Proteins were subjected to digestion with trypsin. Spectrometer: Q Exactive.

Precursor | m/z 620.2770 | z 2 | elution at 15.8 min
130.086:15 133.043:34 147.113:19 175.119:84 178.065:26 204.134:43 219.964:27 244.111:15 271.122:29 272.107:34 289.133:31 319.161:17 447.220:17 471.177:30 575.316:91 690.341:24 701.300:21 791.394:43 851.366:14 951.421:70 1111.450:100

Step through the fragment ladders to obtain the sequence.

Precursor neutral mass is 1238.539 Da (m/z 620.2770, charge state 2+).

y-ion ladder, read starting at the C-terminus, from H2O plus a proton (19.018):
y1 175.119: +156.101 = R
y? 575.316: +400.197 = an unassigned stretch
y? 690.341: +115.025 = D
y? 791.394: +101.053 = T
y? 951.421: +160.027 = C(+57.02)
y? 1111.450: +160.029 = C(+57.02)
Subtract the last y ion from the whole peptide (MH+): 128.10 = K

Sequence with mass gaps: KC[Carbamidomethyl]C[Carbamidomethyl]TD[gap 400.197]R.

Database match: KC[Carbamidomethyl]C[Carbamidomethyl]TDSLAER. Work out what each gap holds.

The gap of 400.197 is SLAE, calculated 400.196.
Peptide mass: 1238.538 Da (calculated).

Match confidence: secure, 99%
Identified fragments:
- imm C(cam), 133.043
- y(1), 175.119
- b(2)-18, 271.122
- b(2)-17, 272.107
- b(2), 289.133
- y(5), 575.316
- y(6), 690.341
- y(7), 791.394
- y(8), 951.421
- y(9), 1111.450